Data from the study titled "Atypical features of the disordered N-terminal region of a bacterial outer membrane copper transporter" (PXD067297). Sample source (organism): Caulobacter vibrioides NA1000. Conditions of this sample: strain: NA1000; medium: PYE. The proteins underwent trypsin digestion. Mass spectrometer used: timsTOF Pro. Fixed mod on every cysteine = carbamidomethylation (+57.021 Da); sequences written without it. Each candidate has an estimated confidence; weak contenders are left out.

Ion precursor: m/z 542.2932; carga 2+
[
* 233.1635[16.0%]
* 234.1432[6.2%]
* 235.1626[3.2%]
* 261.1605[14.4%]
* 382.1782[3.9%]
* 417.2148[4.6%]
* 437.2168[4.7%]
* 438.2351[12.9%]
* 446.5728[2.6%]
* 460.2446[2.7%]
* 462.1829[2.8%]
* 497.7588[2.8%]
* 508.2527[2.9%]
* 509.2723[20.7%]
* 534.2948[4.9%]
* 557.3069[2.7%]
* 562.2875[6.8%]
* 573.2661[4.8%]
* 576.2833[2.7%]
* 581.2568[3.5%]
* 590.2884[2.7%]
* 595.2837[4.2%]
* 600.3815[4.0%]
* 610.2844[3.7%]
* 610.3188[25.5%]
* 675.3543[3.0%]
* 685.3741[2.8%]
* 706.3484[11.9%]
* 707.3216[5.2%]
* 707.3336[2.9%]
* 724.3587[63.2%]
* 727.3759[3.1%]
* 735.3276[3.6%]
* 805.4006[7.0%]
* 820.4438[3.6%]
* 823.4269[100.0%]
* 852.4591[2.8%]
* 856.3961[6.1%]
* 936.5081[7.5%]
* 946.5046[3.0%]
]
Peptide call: FLVNTAGFSK, 99%
Mods: none; Precursor mass error: -3.9 ppm; Explained intensity: 74%; Backbone bonds with an ion: 7 of 9; Protein: Alpha-ketoglutarate permease (CCNA_01071, A0A0H3C6F0); Residues: 311-320; Precursor neutral mass: 1082.572 Da
Fragment assignments:
y8: 823.43
y7: 724.36
y6: 610.32
y5: 509.27
a2: 233.16
b2: 261.16
y4: 438.24
y7-H2O: 706.35
y9: 936.51
y2: 234.14
y7-NH3: 707.33
b7-H2O: 685.37
y9-NH3²⁺: 460.24
b5-H2O: 557.31